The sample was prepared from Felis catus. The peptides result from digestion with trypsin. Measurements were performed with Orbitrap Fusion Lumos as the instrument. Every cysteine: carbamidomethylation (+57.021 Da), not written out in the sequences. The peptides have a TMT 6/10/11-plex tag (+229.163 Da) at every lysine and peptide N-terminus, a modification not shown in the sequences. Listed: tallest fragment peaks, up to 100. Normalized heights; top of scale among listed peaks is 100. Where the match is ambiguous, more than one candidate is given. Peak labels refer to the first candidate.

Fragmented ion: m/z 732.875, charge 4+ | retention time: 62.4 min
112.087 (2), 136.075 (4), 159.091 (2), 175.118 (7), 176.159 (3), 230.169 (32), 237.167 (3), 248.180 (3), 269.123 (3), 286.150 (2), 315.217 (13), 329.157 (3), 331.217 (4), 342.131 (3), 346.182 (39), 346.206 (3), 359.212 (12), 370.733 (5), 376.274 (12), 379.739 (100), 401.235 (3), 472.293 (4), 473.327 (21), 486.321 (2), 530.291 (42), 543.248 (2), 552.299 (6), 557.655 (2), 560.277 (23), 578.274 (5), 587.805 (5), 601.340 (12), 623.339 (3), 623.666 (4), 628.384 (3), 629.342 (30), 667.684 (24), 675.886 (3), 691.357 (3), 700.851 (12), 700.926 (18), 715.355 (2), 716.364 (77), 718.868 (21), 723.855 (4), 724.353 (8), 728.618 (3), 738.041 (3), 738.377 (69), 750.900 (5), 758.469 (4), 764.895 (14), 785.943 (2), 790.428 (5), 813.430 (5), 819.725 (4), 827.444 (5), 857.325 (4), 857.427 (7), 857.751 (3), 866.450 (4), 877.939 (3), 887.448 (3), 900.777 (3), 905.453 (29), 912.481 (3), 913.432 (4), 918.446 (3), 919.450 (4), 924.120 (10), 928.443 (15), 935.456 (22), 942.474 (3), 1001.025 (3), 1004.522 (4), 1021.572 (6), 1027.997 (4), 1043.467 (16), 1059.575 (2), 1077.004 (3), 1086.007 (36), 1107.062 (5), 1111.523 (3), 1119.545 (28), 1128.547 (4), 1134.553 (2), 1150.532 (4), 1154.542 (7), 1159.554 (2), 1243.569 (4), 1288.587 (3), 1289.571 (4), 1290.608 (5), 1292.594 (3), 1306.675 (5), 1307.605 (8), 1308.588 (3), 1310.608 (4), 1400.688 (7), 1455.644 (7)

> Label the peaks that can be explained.
y1	376.274
y2	473.327
y2(2+)	237.167
y3(2+)	315.217
y4	758.469
y4(2+)	379.739
y6	1059.575
y6(2+)	530.291
y7(2+)	587.805
y9	1400.688
y9(2+)	700.851
y11(3+)	629.342
y12(2+)	1001.025
y12(3+)	667.684
y14(2+)	1107.062
y14(3+)	738.377
y16(3+)	819.725
y17(3+)	857.427
b1	359.212
b2	472.293
b3	601.340
b4	716.364
b6	928.443
b7	1043.467
b9(2+)	764.895
b11(2+)	877.939
b12(2+)	935.456
b14(2+)	1086.007
b15(2+)	1150.532
y4-18(2+)	370.733
b14-18(2+)	1077.004
a1	331.217
p-17(4+)	728.618
int(ER)	286.150
int(EDP)	342.131
int(QK)	486.321
int(PDDQK)	813.430
imm R-17	112.087
imm W	159.091
cleaved tag	230.169

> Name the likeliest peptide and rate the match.
EIEDPDDQKPEDWDERPK
Chance of being right: 99%

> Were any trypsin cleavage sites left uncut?
None.